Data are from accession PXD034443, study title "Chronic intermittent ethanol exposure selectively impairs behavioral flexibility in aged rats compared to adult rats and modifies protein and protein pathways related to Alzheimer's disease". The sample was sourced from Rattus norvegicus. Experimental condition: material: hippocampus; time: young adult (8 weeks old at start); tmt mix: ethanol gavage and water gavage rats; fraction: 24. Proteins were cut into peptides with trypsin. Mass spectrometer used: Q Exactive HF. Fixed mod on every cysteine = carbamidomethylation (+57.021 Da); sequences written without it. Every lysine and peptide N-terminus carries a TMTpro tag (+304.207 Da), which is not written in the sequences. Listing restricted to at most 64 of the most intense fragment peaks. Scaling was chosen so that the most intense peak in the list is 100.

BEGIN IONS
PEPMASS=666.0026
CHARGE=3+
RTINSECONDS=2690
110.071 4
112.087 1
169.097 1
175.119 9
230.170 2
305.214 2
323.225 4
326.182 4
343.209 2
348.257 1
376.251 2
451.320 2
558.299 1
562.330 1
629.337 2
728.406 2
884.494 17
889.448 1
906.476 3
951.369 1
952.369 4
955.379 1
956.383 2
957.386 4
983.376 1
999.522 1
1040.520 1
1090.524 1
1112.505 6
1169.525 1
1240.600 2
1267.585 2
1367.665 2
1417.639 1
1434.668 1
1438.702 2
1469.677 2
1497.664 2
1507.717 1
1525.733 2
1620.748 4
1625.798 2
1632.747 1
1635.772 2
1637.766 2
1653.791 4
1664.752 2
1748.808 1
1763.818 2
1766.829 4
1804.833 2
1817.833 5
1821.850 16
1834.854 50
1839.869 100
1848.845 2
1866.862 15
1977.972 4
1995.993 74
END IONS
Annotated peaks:
175.119 y1 +R
343.209 y3 +PA
558.299 y5 +SQ
629.337 y6 +A
728.406 y7 +V
884.494 y9 +GV
1434.668 y14
1620.748 y15 +W
376.251 b1 +A
562.330 b2 +W
1112.505 b7
1169.525 b8 +G
1367.665 b10 +VV
1438.702 b11 +A
1525.733 b12 +S
1653.791 b13 +Q
326.182 y3-NH3
1417.639 y14-NH3
1507.717 b12-H2O
1635.772 b13-H2O
348.257 a1
1625.798 a13
1995.993 parent
112.087 Imm-R-NH3
305.214 whole tag
Likeliest peptide: AWGNNQDGVVASQPAR plus a sodium ion in place of a proton (+21.982 Da), site not determined
P(correct): 0.90
Close rivals: none in contention
Protein's organism: Rattus norvegicus; Observed mass: 1994.986 Da